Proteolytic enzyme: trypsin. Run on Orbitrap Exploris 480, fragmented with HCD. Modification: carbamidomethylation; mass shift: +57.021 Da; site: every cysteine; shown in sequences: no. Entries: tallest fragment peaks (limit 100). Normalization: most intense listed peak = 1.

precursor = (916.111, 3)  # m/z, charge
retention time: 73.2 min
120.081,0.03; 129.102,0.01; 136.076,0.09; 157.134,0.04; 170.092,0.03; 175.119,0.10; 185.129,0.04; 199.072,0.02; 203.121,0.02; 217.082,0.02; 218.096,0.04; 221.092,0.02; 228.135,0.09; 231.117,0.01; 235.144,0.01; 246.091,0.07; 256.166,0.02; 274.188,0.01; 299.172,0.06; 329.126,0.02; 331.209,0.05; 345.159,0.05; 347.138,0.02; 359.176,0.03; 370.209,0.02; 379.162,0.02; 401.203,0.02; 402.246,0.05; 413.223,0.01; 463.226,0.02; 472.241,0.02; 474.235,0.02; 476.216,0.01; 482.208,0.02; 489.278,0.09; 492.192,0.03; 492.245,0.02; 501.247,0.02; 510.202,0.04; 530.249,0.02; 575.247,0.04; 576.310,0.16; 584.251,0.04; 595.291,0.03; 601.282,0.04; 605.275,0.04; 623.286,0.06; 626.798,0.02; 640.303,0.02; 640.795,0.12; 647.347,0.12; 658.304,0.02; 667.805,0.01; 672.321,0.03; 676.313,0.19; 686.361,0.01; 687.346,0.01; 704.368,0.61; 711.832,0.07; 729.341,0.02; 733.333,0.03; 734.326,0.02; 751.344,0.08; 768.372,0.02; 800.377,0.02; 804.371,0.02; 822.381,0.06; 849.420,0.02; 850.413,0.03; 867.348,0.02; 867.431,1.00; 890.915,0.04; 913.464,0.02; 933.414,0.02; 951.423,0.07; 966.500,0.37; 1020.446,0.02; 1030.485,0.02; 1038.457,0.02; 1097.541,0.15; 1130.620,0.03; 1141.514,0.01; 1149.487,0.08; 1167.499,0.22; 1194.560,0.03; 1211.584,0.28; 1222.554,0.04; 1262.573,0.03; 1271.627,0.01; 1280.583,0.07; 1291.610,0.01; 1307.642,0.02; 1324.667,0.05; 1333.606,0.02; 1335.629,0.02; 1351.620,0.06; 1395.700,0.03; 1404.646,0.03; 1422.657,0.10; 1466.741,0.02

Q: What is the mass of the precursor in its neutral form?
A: With 1.00728 as the proton mass, (m/z − 1.00728) × 3 = 2745.311 Da.

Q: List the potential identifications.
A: {"MGGTYLQAESEIAAINMVYGASSAGVR": "99%"}

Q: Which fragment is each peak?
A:
mz,ion
136.076,imm Y
157.134,internal-IA-CO
175.119,y1
185.129,internal-IA
199.072,internal-ES-H2O
203.121,internal-MV-CO
217.082,internal-ES
218.096,a3
221.092,internal-YG
228.135,internal-IN
231.117,internal-MV
246.091,b3
256.166,internal-IAA
274.188,y2
299.172,internal-AIN
329.126,b4-H2O
331.209,y3
345.159,internal-NMV
347.138,b4
359.176,internal-INM
370.209,internal-AAIN
379.162,internal-GGTY
401.203,internal-SEIA
402.246,y4
482.208,a5
489.278,y5
492.192,b5-H2O
510.202,b5
576.310,y6
595.291,a6
605.275,b6-H2O
623.286,b6
647.347,y7
686.361,y8-H2O
687.346,y8-NH3
704.368,y8
733.333,b7-H2O
751.344,b7
804.371,b8-H2O
822.381,b8
849.420,y9-H2O
850.413,y9-NH3
867.431,y9
933.414,b9-H2O
951.423,b9
966.500,y10
1020.446,b10-H2O
1038.457,b10
1097.541,y11
1149.487,b11-H2O
1167.499,b11
1194.560,y12-NH3
1211.584,y12
1262.573,b12-H2O
1280.583,b12
1307.642,y13-NH3
1324.667,y13
1333.606,b13-H2O
1351.620,b13
1395.700,y14
1404.646,b14-H2O
1422.657,b14
1466.741,y15

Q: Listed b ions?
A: b3, b4, b5, b6, b7, b8, b9, b10, b11, b12, b13 and b14.

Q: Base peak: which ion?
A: m/z 867.431, ion y9, the last 9 residues (YGASSAGVR), charge 1+.